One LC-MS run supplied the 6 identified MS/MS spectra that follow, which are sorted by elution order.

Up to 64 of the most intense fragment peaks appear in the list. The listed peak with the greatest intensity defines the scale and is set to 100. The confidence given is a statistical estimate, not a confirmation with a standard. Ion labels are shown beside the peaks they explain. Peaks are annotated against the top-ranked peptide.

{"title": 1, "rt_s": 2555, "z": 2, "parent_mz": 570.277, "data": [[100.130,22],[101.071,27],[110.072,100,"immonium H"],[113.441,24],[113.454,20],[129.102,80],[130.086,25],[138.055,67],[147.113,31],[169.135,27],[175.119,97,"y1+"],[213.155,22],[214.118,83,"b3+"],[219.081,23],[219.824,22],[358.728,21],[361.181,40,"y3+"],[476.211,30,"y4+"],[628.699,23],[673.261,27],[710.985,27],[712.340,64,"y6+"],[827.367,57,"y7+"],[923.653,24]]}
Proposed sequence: GGVVDHVDADR, probability 99%
Bonds covered: 6 of 10
Protein's organism: Bordetella bronchiseptica

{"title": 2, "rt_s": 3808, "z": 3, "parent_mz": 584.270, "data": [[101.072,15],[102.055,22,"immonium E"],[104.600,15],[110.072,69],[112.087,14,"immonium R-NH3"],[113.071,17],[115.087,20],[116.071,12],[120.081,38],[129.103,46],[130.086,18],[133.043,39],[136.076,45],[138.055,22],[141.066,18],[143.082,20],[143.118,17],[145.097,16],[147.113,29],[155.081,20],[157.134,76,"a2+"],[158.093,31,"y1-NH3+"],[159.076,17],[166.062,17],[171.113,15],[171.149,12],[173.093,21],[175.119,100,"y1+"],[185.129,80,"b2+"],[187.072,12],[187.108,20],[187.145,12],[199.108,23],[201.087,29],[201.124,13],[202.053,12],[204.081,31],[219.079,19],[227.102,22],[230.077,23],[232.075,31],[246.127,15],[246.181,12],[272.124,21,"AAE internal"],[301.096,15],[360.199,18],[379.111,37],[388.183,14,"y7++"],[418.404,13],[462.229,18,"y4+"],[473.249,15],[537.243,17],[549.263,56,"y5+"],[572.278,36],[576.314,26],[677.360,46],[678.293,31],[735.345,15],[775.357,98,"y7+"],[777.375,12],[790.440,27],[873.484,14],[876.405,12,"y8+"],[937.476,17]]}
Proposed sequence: LAAEAM(+15.99)SANTPESTGER, probability 90%
Bonds covered: 6 of 16
Protein's organism: Bordetella bronchiseptica

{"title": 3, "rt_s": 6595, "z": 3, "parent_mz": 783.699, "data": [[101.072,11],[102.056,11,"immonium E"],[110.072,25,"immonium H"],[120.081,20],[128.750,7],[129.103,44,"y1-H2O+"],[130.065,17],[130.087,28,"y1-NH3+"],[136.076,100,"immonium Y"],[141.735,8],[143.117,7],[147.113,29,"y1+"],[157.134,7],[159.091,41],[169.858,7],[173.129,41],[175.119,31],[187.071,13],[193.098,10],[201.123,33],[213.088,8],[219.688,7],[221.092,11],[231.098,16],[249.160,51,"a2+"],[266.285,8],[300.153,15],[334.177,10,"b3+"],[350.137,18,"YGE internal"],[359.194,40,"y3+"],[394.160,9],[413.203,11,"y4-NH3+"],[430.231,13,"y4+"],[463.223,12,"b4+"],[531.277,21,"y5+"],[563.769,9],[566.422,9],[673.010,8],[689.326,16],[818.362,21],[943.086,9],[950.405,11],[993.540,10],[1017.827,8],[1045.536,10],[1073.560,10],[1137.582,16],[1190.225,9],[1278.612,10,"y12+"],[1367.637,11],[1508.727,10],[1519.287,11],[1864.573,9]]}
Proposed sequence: IYGELAGYGM(+15.99)SSDAHHITAPDK, probability 90%
Bonds covered: 7 of 21
Protein's organism: Bordetella bronchiseptica

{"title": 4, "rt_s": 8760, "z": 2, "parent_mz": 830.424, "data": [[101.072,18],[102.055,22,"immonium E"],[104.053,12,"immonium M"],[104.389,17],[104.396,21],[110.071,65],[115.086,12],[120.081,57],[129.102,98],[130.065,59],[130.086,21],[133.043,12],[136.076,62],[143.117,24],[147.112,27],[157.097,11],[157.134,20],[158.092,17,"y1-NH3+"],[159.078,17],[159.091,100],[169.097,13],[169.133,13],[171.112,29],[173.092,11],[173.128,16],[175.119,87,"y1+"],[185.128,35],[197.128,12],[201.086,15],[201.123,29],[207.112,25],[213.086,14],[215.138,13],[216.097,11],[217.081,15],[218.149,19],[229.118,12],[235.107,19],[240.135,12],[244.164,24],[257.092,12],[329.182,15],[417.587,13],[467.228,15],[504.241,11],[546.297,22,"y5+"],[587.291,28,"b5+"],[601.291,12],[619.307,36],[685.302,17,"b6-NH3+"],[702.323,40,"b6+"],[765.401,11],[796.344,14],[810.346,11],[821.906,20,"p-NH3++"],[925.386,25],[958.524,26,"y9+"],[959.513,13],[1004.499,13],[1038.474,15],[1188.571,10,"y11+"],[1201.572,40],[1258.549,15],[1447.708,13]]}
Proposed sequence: RAMLDDLGLENTGVR, probability 90%
Bonds covered: 5 of 14
Protein's organism: Bordetella bronchiseptica

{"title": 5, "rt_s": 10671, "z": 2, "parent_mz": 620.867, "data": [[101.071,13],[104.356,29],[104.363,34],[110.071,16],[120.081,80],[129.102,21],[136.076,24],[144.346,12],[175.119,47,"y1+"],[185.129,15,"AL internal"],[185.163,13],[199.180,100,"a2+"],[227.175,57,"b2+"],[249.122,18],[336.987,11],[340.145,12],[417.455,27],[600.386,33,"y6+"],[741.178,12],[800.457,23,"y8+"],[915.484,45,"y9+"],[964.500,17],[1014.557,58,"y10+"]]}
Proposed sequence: LIVDAEGALAIR, probability 90%
Bonds covered: 5 of 11
Protein's organism: Bordetella bronchiseptica

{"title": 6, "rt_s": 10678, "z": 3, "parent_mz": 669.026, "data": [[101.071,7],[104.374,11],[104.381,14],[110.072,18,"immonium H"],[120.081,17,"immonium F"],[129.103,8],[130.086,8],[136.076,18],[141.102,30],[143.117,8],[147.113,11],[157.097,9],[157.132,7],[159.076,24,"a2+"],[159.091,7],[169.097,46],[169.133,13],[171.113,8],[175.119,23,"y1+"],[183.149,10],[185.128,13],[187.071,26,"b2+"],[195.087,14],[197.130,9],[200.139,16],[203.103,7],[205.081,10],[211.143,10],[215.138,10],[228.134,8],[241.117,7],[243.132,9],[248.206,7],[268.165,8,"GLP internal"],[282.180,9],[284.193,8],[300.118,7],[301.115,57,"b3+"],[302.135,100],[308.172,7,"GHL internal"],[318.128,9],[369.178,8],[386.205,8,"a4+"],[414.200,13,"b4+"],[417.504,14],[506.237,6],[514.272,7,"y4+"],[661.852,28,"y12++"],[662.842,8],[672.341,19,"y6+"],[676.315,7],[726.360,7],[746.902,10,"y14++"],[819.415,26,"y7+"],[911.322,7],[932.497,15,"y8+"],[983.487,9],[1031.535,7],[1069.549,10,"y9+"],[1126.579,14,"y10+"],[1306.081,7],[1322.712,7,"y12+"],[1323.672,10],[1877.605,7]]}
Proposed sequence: DANLVGLPVGHLFGTHTTR, probability 99%
Bonds covered: 12 of 18
Protein's organism: Bordetella bronchiseptica

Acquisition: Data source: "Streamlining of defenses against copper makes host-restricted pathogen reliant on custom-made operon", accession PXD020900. The sample analysed here came from Bordetella bronchiseptica. Conditions of this sample: material: cells; medium: Stainer-Scholte medium. Enzyme used for proteolysis: trypsin. The spectra were recorded on Q Exactive.